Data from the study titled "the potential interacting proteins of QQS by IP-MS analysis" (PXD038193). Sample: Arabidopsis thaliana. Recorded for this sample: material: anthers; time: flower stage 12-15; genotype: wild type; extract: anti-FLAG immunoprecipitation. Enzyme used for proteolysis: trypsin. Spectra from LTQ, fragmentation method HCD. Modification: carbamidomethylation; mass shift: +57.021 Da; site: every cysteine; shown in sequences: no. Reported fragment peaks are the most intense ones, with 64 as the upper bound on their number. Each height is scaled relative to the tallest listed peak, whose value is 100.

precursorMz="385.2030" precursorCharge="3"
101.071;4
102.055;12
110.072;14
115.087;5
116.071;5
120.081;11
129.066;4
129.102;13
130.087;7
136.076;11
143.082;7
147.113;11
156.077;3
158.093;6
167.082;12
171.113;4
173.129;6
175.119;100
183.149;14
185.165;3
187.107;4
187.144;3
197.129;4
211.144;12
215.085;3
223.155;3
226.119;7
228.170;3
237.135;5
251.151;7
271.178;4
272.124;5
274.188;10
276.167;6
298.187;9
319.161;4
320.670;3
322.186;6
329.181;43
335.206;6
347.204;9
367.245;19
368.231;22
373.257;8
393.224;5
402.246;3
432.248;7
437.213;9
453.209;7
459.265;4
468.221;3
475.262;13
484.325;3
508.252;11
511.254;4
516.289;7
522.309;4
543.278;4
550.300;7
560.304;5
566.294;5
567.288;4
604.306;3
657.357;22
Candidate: HLEGLEGAATR
Estimated confidence: very strong, 99%
Neutral mass: 1152.587 Da
Ion assignments: {"immonium E": 102.055, "immonium H": 110.072, "y1-NH3": 158.093, "y1": 175.119, "a2": 223.155, "b2": 251.151, "y2": 276.167, "y3": 347.204, "b4": 437.213, "y5": 475.262, "b5": 550.300, "y6": 604.306}